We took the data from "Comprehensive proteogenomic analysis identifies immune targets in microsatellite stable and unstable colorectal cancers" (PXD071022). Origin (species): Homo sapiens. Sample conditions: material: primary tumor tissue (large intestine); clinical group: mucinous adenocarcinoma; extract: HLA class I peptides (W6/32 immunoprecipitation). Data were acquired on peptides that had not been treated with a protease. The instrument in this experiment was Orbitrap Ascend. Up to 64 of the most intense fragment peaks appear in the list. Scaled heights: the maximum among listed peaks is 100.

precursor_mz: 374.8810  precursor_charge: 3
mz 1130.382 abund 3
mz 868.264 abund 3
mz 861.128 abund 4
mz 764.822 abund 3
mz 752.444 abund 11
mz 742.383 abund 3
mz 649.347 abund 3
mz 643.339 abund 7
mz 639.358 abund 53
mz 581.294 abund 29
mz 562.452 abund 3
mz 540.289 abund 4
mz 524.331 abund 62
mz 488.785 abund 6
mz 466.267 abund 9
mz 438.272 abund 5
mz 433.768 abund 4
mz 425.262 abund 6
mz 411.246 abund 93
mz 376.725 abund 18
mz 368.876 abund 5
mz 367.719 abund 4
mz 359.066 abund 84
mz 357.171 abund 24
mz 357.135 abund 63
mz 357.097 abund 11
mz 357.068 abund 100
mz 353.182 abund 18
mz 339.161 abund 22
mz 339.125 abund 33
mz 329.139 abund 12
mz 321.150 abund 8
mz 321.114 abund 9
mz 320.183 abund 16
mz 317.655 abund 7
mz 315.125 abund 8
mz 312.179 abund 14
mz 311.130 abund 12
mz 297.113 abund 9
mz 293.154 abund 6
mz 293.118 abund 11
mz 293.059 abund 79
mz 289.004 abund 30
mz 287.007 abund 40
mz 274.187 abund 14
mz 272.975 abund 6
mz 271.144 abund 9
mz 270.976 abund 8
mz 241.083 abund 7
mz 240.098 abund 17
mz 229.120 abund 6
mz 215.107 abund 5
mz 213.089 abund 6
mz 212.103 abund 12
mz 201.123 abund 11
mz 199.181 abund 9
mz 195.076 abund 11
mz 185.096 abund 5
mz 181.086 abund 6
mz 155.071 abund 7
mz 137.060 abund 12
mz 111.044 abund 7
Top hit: QELLDLHRV, near certain
Modifications: none; Formula: C49H83N15O15; Error: +1.7 ppm; Cleavages seen: 5 of 8; Taxon: Homo sapiens
Peak assignments: b2-H2O 240.098 | b2-NH3 241.083 | y2 274.187 | y5 2+ 320.183 | b3-H2O 353.182 | y6-H2O 2+ 367.719 | parent-H2O 3+ 368.876 | y6 2+ 376.725 | y3 411.246 | b4-H2O 466.267 | y8-H2O 2+ 488.785 | y4 524.331 | b5-H2O 581.294 | y5 639.358 | y6 752.444